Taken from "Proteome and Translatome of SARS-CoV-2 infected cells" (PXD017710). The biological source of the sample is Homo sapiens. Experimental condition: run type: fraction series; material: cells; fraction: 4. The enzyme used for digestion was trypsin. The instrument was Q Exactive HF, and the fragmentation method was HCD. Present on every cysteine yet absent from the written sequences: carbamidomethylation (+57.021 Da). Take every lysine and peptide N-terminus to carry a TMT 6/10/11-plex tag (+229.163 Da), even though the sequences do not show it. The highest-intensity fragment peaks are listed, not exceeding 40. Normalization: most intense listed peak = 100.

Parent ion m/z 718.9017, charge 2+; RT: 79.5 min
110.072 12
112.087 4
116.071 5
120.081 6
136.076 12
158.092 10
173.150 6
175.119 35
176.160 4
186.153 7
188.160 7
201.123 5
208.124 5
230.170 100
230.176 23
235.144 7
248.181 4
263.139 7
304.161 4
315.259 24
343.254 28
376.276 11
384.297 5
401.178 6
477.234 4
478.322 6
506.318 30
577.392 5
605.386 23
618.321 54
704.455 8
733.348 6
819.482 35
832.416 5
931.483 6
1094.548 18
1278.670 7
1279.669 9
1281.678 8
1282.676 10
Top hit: IYVVDLSNER - almost certain
Modifications: only the fixed ones
Elemental formula: C61[13C]4H106N15[15N]O20
Theoretical neutral mass: 1435.7874 Da
Precursor mass error: +1.0 ppm
Matched intensity: 77%
Bonds covered: 7 of 9
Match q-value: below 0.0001
Protein match: CUB domain-containing protein 1 (CDCP1, Q9H5V8)
Protein's organism: Homo sapiens
Measured neutral mass: 1435.789 Da
Fragment assignments:
| m/z | ion |
|---|---|
| 175.119 | y1 |
| 304.161 | y2 |
| 618.321 | y5 |
| 733.348 | y6 |
| 832.416 | y7 |
| 931.483 | y8 |
| 1094.548 | y9 |
| 343.254 | b1 |
| 506.318 | b2 |
| 605.386 | b3 |
| 704.455 | b4 |
| 819.482 | b5 |
| 158.092 | y1-NH3 |
| 401.178 | y3-NH3 |
| 315.259 | a1 |
| 478.322 | a2 |
| 577.392 | a3 |
| 201.123 | LS internal |
| 235.144 | YV-CO internal |
| 263.139 | YV internal |
| 477.234 | YVVD internal |
| 112.087 | Imm-R-NH3 |
| 136.076 | Imm-Y |
| 230.170 | cleaved tag |